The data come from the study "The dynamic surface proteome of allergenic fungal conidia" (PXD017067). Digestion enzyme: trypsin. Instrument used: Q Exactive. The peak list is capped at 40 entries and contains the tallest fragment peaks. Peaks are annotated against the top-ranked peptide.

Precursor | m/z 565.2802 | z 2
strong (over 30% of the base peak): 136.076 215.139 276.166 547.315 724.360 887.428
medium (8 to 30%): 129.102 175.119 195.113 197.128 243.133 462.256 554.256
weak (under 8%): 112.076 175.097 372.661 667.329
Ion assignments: y1 at 175.119, y2 at 276.166, y4 at 554.256, y6 at 724.360, y7 at 887.428, b2 at 243.133, a2 at 215.139, immonium Y at 136.076
ID: ELYGIYDTR
Confidence in the match: confident, 99%
Also possible: none
Precursor mass error: +0.6 ppm; Explained intensity: 73%; Bond coverage: 5 of 8; Protein: Tripeptidyl-peptidase sed3 (sed3, Q70GH4); Residues: 217-225; Measured neutral mass: 1128.546 Da